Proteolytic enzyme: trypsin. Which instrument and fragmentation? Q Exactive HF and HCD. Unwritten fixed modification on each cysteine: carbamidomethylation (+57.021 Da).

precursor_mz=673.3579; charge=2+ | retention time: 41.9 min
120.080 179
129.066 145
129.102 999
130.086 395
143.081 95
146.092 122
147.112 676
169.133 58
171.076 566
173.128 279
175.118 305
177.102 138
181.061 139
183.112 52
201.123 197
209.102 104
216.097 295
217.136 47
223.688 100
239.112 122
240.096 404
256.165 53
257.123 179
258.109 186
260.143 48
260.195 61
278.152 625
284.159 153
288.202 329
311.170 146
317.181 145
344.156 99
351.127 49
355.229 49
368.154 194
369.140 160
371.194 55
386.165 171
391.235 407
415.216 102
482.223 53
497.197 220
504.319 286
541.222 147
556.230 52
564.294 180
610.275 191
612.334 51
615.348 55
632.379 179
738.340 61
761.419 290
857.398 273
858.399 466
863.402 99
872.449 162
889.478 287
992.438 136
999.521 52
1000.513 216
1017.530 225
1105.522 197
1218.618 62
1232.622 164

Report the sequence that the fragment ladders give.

A neutral mass of 1344.701 Da follows from the precursor at m/z 673.3579 with charge 2+.

Starting from water plus a proton (19.018), the y series reads from the C-terminus:
y1 147.112: +128.094 = K
y2 278.152: +131.040 = M
y3 391.235: +113.083 = L/I
y4 504.319: +113.084 = L/I
y5 632.379: +128.060 = Q
y6 761.419: +129.040 = E
y7 889.478: +128.059 = Q
y8 1017.530: +128.052 = Q
y10 1232.622: +215.092 = possibly N + T, or Q + S
Final y -> MH+: 113.09 = L/I

These steps get as far as L[gap 215.092]QQEQLLMK, leaving the gaps open. Read L as L or I.

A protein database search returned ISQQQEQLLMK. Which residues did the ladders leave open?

SQ accounts for the 215.092 gap (calc. 215.091).
Whole peptide: calculated 1344.707 Da, measured 1344.701.

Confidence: confident
Fragment ions: 129.102 is y1-H2O; 130.086 is y1-NH3; 147.112 is y1; 173.128 is a2; 183.112 is b2-H2O; 201.123 is b2; 260.143 is y2-H2O; 278.152 is y2; 311.170 is b3-H2O; 344.156 is int SQQ; 368.154 is int QQE-H2O; 371.194 is int EQL; 386.165 is int QQE; 391.235 is y3; 504.319 is y4; 564.294 is y9-H2O++; 615.348 is y5-NH3; 632.379 is y5; 761.419 is y6; 872.449 is y7-NH3; 889.478 is y7; 999.521 is y8-H2O; 1000.513 is y8-NH3; 1017.530 is y8; 1232.622 is y10